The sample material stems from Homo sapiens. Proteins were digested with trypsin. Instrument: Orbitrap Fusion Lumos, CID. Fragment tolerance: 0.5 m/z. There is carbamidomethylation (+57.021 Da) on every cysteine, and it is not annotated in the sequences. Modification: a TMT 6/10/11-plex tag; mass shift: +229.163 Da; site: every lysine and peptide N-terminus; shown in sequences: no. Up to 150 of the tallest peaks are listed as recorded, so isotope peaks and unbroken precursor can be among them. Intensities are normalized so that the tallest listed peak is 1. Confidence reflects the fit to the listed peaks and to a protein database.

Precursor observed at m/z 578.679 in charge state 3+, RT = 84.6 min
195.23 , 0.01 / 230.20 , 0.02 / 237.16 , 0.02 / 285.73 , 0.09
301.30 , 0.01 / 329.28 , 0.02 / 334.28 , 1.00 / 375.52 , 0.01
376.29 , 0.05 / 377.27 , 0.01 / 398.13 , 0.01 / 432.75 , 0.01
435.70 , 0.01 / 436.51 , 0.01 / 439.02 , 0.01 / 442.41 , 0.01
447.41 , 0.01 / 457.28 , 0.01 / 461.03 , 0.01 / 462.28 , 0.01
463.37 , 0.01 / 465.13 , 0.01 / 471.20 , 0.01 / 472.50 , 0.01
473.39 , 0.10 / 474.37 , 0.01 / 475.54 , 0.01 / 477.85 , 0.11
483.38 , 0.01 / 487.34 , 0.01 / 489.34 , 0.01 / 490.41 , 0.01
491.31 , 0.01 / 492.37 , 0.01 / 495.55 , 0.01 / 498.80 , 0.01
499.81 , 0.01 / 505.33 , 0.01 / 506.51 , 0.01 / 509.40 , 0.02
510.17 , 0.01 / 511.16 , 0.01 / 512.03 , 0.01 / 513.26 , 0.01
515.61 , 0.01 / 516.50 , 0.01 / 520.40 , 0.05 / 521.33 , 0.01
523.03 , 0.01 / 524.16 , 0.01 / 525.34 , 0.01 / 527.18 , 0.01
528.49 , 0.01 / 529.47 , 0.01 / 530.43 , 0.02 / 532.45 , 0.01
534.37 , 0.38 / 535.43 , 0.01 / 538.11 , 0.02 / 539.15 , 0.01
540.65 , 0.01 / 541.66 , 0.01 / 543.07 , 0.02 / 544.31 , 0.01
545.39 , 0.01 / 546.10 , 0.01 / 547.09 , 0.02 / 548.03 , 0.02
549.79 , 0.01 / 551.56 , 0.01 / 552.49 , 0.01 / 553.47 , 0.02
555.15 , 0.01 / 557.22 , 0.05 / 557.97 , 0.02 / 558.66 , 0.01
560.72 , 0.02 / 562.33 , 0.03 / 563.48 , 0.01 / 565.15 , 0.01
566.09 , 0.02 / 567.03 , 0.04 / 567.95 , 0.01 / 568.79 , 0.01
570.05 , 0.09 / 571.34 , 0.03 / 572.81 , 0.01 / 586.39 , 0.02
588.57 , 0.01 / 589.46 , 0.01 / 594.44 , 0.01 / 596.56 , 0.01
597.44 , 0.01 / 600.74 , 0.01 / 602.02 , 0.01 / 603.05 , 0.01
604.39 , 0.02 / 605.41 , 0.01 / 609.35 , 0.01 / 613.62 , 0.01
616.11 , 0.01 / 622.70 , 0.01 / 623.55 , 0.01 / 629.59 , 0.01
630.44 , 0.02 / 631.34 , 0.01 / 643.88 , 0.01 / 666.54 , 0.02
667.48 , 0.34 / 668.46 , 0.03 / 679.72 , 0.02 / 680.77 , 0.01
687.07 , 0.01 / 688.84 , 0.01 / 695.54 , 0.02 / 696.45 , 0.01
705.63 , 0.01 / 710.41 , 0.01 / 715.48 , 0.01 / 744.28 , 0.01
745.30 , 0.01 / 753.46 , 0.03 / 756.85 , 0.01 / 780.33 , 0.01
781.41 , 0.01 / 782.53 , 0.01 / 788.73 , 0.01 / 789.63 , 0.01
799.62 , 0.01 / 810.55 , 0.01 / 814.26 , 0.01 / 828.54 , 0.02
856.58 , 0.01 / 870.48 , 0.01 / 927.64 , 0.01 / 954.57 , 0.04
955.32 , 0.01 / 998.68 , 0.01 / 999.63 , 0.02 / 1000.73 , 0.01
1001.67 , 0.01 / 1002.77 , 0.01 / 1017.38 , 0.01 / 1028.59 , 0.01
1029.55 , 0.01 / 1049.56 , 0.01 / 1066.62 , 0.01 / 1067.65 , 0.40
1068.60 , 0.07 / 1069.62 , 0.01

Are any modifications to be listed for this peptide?
No modifications to list.

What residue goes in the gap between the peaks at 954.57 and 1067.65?
Delta = 113.08; match: leucine or isoleucine (L/I) (residue mass 113.08).

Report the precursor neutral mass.
The calculation (m/z − 1.00728) × 3 returns 1733.015 Da.

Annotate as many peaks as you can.
334.28 -> y4^2+, 1067.65 -> b8, 534.37 -> b8^2+, 667.48 -> y4, 477.85 -> b7^2+, 473.39 -> y2, 285.73 -> y3^2+, 1068.60 -> b8 isotope, 376.29 -> y1, 954.57 -> b7, 668.46 -> y4 isotope, 237.16 -> y2^2+, 377.27 -> y1 isotope, 474.37 -> y2 isotope

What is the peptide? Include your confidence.
EVVPQDGIPPPK - almost certain, 99%

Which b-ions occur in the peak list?
b7 and b8.

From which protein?
Protein virilizer homolog (VIRMA, Q69YN4), residues 1664 to 1675.

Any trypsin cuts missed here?
Count: 0.

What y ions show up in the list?
y1, y2, y3 and y4.